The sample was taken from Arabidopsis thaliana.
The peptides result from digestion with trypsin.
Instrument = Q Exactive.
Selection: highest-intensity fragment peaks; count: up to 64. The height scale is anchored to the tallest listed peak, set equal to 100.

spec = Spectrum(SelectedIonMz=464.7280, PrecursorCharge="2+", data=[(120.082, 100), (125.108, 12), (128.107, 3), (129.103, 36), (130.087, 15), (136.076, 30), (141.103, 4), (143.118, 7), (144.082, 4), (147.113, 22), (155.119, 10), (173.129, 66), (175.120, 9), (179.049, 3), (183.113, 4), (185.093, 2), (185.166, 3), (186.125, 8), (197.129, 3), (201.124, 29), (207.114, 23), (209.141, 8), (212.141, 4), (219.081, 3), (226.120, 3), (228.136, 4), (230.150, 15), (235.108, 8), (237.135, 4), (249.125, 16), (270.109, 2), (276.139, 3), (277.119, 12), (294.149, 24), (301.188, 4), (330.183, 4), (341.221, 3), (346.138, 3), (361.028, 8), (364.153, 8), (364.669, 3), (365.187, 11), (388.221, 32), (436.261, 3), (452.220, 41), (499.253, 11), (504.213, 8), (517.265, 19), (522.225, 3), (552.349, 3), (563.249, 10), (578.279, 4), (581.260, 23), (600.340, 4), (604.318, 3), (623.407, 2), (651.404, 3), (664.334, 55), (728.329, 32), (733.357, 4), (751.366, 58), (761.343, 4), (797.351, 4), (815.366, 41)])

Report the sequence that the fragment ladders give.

The precursor appears at m/z 464.7280 with charge 2+; its neutral mass is 927.441 Da.

We read the y series from the C-terminus, starting from water plus a proton (19.018):
y1 147.113: +128.095 = K
y2 294.149: +147.036 = M(+15.99)
y3 365.187: +71.038 = A
y4 452.220: +87.033 = S
y5 581.260: +129.040 = E
y6 728.329: +147.069 = F
y7 815.366: +87.037 = S
The last y ion falls 113.08 short of MH+, which corresponds to L/I

LSFESAM[Oxidation]K matches; calculated mass 927.437 Da. Caveat: nothing in these steps tells L from I.

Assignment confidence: 0.99
Fragment ions: imm. F (120.082), y1-18 (129.103), y1-17 (130.087), y1 (147.113), a2 (173.129), b2-18 (183.113), b2 (201.124), internal SF-28 (207.114), internal AM[Oxidation] (219.081), y2-64 (230.150), internal SF (235.108), y2-18 (276.139), y2-17 (277.119), y2 (294.149), y3-64 (301.188), b3-18 (330.183), internal SFE-18 (346.138), internal SFE (364.153), y6(2+) (364.669), y3 (365.187), y4-64 (388.221), y4 (452.220), y5-64 (517.265), y5-18 (563.249), y5 (581.260), y6-64 (664.334), y6 (728.329), y7-64 (751.366), y7-18 (797.351), y7 (815.366)